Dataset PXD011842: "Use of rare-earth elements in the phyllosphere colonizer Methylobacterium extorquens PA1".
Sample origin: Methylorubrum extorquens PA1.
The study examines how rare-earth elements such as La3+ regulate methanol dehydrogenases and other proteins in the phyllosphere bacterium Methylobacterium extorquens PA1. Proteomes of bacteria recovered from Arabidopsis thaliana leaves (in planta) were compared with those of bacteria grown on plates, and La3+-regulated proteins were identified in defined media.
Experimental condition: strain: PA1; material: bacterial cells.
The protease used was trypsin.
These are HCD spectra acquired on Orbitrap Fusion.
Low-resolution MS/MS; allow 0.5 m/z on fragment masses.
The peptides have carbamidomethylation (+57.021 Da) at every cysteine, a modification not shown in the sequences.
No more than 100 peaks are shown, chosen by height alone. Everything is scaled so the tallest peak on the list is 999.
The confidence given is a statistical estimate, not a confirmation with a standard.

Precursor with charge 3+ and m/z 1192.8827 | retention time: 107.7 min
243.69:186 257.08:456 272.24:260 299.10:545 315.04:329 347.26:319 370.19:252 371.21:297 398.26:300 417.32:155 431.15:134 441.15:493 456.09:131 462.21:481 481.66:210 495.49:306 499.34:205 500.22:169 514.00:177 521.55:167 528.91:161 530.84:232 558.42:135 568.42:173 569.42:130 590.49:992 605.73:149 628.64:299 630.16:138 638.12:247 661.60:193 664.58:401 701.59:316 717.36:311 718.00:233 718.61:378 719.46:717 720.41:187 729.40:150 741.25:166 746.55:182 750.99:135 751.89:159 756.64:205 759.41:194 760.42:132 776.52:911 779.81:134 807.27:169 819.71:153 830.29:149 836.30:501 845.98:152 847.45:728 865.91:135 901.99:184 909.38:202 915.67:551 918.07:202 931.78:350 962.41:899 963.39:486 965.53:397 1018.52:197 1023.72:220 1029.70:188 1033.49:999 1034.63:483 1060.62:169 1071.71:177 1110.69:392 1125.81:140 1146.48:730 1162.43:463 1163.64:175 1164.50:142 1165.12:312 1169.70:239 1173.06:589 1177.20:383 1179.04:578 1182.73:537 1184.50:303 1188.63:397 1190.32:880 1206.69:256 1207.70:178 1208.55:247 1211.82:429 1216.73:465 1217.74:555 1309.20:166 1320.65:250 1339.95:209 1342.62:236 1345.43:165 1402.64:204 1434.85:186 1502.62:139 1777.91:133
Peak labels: none
What it could be: no reliable match